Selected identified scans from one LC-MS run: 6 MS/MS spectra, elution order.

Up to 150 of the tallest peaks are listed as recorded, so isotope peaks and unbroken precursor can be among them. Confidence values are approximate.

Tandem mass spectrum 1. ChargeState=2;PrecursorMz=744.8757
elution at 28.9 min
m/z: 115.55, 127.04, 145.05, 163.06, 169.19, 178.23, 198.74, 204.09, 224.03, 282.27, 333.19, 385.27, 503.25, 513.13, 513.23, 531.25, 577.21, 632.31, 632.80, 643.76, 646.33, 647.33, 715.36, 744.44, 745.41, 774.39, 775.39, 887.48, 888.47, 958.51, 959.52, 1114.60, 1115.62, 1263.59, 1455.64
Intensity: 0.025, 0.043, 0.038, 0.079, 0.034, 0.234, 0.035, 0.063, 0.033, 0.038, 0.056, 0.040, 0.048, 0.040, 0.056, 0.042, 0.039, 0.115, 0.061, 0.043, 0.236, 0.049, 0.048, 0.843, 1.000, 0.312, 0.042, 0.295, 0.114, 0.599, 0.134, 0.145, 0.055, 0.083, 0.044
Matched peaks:
* 958.51 = y9
* 774.39 = y7
* 887.48 = y8
* 646.33 = y6
* 1114.60 = y11
* 959.52 = y9 isotope
* 888.47 = y8 isotope
* 333.19 = y3
* 513.23 = b6-H2O
* 715.36 = b8
* 503.25 = a6
* 531.25 = b6
* 775.39 = y7 isotope
Ranked matches:
#1 ASSEGVAIQGQQGTR	strong
Share of listed intensity explained: 41%
Residues the ladder does not order: A1-E4, G5-V6, G10-Q12, G13-R15

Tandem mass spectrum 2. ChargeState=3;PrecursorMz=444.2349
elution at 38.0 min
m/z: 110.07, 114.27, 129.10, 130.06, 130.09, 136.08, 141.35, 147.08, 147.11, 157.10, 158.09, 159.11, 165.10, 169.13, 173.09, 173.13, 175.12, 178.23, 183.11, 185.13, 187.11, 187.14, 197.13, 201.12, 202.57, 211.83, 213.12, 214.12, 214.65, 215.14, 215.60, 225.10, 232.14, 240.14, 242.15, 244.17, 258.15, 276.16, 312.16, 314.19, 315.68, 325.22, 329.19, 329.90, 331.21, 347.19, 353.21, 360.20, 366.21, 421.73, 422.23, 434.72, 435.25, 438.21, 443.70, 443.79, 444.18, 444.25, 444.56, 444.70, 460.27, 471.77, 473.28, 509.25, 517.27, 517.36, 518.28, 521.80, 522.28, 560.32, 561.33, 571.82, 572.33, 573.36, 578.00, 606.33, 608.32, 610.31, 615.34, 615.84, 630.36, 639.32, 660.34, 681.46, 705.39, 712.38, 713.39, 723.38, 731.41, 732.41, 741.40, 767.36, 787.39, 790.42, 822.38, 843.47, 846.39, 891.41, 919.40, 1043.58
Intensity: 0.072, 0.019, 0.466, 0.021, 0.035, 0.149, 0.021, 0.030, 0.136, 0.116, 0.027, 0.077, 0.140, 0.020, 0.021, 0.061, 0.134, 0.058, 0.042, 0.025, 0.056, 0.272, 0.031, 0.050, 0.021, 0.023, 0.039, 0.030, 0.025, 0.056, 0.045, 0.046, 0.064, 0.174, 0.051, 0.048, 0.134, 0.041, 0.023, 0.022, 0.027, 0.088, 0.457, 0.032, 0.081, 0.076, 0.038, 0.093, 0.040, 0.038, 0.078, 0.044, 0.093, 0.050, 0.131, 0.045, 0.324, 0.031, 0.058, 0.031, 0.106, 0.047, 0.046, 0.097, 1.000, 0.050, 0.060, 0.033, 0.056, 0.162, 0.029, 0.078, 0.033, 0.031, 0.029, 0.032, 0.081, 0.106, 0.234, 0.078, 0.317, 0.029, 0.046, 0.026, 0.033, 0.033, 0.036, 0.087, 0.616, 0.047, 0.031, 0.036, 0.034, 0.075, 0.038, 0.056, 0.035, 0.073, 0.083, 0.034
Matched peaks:
* 560.32 = y5
* 136.08 = Y immonium
* 175.12 = y1
* 509.25 = b5
* 360.20 = y3
* 723.38 = y6
* 608.32 = b6
* 110.07 = H immonium
* 232.14 = y2
* 438.21 = b4
* 473.28 = y4
* 225.10 = b2
* 158.09 = y1-NH3
Ranked matches:
#1 SHNVAVYSIQGR	strong
Share of listed intensity explained: 12%
Residues the ladder does not order: S1-H2, N3-V4

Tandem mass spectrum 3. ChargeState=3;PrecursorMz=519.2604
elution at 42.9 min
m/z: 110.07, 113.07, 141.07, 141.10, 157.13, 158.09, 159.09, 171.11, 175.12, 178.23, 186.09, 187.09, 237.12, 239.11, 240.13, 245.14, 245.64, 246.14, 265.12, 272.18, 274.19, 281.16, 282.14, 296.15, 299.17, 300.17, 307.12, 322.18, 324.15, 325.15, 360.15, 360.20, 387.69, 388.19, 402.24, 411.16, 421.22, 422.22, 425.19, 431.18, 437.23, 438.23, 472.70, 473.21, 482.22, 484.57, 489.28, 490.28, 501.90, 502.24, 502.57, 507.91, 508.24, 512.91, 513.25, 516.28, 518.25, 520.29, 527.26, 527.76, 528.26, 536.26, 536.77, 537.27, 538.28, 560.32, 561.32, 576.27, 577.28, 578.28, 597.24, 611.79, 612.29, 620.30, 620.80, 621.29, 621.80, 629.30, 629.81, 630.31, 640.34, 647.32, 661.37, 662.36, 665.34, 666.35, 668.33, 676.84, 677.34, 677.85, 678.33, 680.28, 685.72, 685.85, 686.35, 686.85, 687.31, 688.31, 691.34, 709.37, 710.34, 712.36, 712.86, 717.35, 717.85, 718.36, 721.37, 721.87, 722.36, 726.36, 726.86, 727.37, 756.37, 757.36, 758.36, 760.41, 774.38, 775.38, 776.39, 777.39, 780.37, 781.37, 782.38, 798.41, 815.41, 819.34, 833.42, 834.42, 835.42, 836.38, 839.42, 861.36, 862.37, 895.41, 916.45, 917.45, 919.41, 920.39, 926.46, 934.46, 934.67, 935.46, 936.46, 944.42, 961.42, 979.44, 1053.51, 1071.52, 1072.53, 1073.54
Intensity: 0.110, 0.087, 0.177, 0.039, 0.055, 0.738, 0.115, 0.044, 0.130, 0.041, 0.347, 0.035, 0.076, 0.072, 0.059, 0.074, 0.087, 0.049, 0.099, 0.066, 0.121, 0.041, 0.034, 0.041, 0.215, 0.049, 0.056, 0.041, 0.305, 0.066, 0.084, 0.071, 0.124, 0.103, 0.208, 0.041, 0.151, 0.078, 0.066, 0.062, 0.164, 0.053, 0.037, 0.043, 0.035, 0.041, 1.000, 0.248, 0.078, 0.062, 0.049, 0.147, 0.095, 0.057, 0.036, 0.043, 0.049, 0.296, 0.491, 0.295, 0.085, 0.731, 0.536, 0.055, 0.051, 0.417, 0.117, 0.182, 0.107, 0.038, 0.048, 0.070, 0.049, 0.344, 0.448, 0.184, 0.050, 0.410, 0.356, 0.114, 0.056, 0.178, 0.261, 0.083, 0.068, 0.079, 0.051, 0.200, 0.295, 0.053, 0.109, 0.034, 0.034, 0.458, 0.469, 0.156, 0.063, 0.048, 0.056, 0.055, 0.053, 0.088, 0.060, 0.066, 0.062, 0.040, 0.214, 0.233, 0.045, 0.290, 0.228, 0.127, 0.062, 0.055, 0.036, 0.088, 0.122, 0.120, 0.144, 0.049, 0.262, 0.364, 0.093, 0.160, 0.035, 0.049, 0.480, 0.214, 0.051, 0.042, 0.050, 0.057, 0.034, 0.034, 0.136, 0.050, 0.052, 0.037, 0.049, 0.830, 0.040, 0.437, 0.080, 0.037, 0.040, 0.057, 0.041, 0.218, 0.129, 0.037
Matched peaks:
* 489.28 = y4
* 934.46 = y9
* 158.09 = a2
* 536.26 = y10++
* 536.77 = y10++ isotope
* 527.26 = y10-H2O++
* 833.42 = y8
* 686.35 = y12++ isotope
* 685.85 = y12++
* 620.80 = y11-NH3++
* 935.46 = y9 isotope
* 560.32 = y5
* 629.30 = y11++
* 629.81 = y11++ isotope
* 186.09 = b2
* 620.30 = y11-H2O++
* 324.15 = int WH
* 527.76 = y10-H2O++ isotope
* 677.34 = y12-NH3++
* 661.37 = y6
* 490.28 = y4 isotope
* 721.87 = y13++ isotope
* 1071.52 = y10
* 299.17 = b3
* 721.37 = y13++
* 834.42 = y8 isotope
* 402.24 = y3
* 676.84 = y12-H2O++
* 621.29 = y11-NH3++ isotope
* 437.23 = int LWH
* 686.85 = y12++ 2nd isotope
* 776.39 = y7
* 916.45 = y9-H2O
* 175.12 = y1
* 1072.53 = y10 isotope
* 274.19 = y2
* 561.32 = y5 isotope
* 159.09 = W immonium
* 630.31 = y11++ 2nd isotope
* 110.07 = H immonium
* 712.36 = y13-H2O++
* 528.26 = y10-H2O++ 2nd isotope
* 936.46 = y9 2nd isotope
* 245.14 = y4++
* 239.11 = int HT
* 425.19 = int WHT
* 272.18 = int LW-CO
* 325.15 = int WH isotope
* 712.86 = y13-H2O++ isotope
* 537.27 = y10++ 2nd isotope
* 438.23 = int LWH isotope
* 677.85 = y12-NH3++ isotope
* 538.28 = int LWHT
* 835.42 = y8 2nd isotope
* 621.80 = y11-NH3++ 2nd isotope
* 917.45 = y9-H2O isotope
* 777.39 = y7 isotope
* 300.17 = int LW
* 722.36 = y13++ 2nd isotope
* 411.16 = int HTGD
* 281.16 = b3-H2O
* 296.15 = int WH-CO
* 322.18 = y6-H2O++
* 1053.51 = y10-H2O
* 1073.54 = y10 2nd isotope
* 482.22 = int WHTG
* 187.09 = b2 isotope
* 815.41 = y8-H2O
* 282.14 = b3-NH3
* 895.41 = b8
Ranked matches:
#1 NALWHTGDTASQVR	very strong
Share of listed intensity explained: 68%
Residues the ladder does not order: none
Further peaks fit a co-eluting peptide: RYTPFDPTSEGQR/3 at m/z 518.58, with y3 360.20, b3 421.22, y5 576.27, b5 665.34, y7 774.38, b6 780.37

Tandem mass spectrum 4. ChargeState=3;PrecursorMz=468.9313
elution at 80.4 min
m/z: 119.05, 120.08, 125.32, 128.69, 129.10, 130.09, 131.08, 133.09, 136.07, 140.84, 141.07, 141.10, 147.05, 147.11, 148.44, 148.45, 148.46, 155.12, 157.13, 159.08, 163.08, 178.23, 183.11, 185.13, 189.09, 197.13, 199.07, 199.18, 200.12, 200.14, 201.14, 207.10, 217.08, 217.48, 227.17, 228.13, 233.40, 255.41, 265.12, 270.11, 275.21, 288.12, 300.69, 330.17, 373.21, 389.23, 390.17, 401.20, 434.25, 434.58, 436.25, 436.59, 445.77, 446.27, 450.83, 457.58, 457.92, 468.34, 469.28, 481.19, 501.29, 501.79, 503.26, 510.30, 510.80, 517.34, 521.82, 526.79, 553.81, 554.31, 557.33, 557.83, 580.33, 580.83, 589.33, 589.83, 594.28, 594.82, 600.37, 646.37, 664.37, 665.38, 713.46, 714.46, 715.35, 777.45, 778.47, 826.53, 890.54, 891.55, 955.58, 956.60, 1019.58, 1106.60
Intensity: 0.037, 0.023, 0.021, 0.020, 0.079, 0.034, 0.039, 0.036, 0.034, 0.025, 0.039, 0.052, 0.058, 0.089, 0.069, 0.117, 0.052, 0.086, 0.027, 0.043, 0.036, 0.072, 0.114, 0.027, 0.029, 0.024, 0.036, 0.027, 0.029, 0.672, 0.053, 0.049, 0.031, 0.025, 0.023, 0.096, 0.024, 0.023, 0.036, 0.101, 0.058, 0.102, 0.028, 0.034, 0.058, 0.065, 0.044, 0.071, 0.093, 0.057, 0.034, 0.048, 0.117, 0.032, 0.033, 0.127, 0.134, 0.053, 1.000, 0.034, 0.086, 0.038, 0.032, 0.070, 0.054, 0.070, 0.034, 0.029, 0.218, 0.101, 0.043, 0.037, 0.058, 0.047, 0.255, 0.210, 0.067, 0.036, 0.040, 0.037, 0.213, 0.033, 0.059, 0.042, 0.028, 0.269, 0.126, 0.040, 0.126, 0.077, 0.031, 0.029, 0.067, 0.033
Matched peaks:
* 200.14 = a2
* 777.45 = y6
* 589.33 = y10++
* 553.81 = y9++
* 664.37 = y5
* 589.83 = y10++ isotope
* 890.54 = y7
* 445.77 = y7++
* 288.12 = int ASE
* 270.11 = int ASE-H2O
* 554.31 = y9++ isotope
* 228.13 = b2
* 147.11 = y1
* 501.29 = y8-H2O++
* 129.10 = y1-H2O
* 401.20 = int IASE
* 510.30 = y8++
* 517.34 = y4
* 1019.58 = y8
* 389.23 = y6++
* 713.46 = y6-CH4SO
* 580.33 = y10-H2O++
* 275.21 = y2
* 510.80 = y8++ isotope
* 201.14 = a2 isotope
* 580.83 = y10-H2O++ isotope
* 390.17 = int IM(ox)E
* 159.08 = int AS
* 557.33 = y10-CH4SO++
* 714.46 = y6-CH4SO isotope
* 826.53 = y7-CH4SO
* 600.37 = y5-CH4SO
* 141.07 = int AS-H2O
* 131.08 = int AS-CO
* 557.83 = y10-CH4SO++ isotope
* 646.37 = y5-H2O
* 199.07 = int SE-H2O
* 330.17 = int SEI
* 130.09 = y1-NH3
* 665.38 = y5 isotope
* 1106.60 = y9
* 503.26 = int EIIM(ox)
* 446.27 = y7++ isotope
* 955.58 = y8-CH4SO
* 217.08 = int SE
* 189.09 = int SE-CO
* 199.18 = int II-CO
* 185.13 = int IA
* 157.13 = int IA-CO
* 227.17 = int II
Ranked matches:
#1 NIASEIIM(ox)EIKK	very strong
Share of listed intensity explained: 57%
Residues the ladder does not order: N1-I2, E9-I10

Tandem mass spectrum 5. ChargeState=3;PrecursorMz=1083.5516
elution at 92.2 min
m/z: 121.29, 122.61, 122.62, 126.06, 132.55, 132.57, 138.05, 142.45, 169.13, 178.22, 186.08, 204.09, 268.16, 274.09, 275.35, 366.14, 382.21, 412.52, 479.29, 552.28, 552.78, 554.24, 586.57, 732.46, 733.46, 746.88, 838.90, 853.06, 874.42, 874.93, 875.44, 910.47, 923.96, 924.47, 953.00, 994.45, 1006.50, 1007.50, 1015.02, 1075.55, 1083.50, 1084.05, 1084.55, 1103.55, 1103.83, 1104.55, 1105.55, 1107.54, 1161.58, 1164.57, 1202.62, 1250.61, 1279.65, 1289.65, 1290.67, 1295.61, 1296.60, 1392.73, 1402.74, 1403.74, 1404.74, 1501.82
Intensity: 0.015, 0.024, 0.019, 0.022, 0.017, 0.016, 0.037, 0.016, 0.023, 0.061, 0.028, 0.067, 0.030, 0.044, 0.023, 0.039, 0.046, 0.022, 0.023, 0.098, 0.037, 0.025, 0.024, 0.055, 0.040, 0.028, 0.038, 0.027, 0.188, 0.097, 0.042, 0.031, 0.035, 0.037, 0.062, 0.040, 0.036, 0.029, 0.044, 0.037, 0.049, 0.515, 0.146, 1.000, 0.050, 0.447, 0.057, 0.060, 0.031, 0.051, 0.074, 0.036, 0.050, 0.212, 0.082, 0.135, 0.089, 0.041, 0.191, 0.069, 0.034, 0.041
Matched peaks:
* 1103.55 = y9
* 1104.55 = y9 isotope
* 1289.65 = y11
* 1402.74 = y12
* 874.42 = b16++
* 1295.61 = b11
* 552.28 = y9++
* 874.93 = b16++ isotope
* 1202.62 = y10
* 1403.74 = y12 isotope
* 1107.54 = b9
* 1105.55 = y9 2nd isotope
* 1164.57 = b10
* 382.21 = int PVAN
* 1015.02 = b19-H2O++
* 1501.82 = y13
* 994.45 = b8
* 838.90 = b15++
* 552.78 = y9++ isotope
* 924.47 = b17++ isotope
* 1006.50 = y8
* 923.96 = b17++
* 1404.74 = y12 2nd isotope
* 268.16 = int PVA
* 1007.50 = y8 isotope
Ranked matches:
#1 LKEMAEEYLGMPVANAVISVPAEFDLQQR	strong
Share of listed intensity explained: 61%
Residues the ladder does not order: L1-Y8, P12-N15, A22-R29

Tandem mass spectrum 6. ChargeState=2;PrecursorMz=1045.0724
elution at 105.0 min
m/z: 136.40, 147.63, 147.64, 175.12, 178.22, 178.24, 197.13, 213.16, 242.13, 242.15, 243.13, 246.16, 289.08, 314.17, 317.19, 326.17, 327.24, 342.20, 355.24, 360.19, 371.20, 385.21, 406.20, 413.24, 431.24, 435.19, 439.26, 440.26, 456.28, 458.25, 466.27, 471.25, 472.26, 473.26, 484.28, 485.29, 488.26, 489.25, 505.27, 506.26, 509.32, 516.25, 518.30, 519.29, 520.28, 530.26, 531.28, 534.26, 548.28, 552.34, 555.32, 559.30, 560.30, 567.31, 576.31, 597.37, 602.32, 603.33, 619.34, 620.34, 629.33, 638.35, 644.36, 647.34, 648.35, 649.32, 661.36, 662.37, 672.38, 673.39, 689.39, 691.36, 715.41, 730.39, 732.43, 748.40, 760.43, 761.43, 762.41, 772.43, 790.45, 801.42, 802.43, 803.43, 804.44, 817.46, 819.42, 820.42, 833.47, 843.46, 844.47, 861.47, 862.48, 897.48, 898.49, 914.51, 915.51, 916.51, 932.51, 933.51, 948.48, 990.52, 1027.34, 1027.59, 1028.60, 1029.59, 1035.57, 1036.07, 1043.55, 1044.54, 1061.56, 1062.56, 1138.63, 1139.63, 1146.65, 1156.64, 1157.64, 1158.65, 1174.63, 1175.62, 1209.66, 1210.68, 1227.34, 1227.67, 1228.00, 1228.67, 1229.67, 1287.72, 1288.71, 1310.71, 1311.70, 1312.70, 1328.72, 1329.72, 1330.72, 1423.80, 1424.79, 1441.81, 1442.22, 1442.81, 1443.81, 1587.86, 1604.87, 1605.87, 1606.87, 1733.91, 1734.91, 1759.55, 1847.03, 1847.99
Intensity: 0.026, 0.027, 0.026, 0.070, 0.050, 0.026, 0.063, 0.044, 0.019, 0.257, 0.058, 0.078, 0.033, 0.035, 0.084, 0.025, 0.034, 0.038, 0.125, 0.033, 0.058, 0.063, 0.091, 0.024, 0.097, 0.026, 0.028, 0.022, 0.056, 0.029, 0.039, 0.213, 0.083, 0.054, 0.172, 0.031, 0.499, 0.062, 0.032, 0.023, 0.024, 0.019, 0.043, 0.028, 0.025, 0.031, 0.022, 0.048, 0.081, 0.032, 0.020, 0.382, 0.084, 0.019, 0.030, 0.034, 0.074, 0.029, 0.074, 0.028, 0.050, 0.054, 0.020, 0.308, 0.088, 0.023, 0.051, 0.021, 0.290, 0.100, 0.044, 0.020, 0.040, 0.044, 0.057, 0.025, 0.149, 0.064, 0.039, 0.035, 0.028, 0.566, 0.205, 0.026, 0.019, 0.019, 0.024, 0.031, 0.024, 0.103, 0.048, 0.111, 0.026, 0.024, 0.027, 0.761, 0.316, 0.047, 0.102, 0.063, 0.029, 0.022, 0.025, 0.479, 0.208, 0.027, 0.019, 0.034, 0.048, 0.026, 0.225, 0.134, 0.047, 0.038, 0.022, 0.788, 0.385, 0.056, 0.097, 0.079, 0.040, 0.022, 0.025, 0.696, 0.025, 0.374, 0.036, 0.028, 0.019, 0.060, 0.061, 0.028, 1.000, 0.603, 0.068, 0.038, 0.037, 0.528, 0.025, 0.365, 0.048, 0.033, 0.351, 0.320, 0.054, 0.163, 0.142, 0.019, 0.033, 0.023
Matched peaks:
* 647.34 = y6
* 242.15 = b3
* 760.43 = y7
* 355.24 = b4
* 648.35 = y6 isotope
* 246.16 = y2
* 175.12 = y1
* 761.43 = y7 isotope
* 1311.70 = b13-H2O
* 456.28 = b5
* 629.33 = y6-H2O
* 518.30 = y5
* 1036.07 = parent-H2O++
* 327.24 = a4
* 1312.70 = b13-H2O isotope
* 1847.99 = y17
Ranked matches:
#1 VAALTFEANVLAELEKSGAR	strong
Share of listed intensity explained: 9%
Residues the ladder does not order: V1-A3, F6-E13, K16-G18

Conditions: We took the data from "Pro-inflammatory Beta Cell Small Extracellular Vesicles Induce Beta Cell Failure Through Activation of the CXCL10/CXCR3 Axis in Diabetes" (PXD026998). Biological source: Mus musculus. The study examines how small extracellular vesicles released by pancreatic beta cells exposed to pro-inflammatory cytokines affect beta-cell function and islet inflammation. Proteomics compared small EVs from cytokine-treated and untreated MIN6 mouse beta cells. Pelleted small EVs lysed in 2% SDS, BCA quantified, trypsin digested overnight; nanoLC-MS/MS on Orbitrap Fusion Lumos in data-dependent mode; MaxQuant/Andromeda search against mouse SwissProt, label-free with match between runs. Conditions of this sample: strain: MIN6; material: small extracellular vesicles from beta cells. The protein sample was treated with trypsin for digestion. Which instrument and fragmentation? Orbitrap Fusion Lumos and HCD.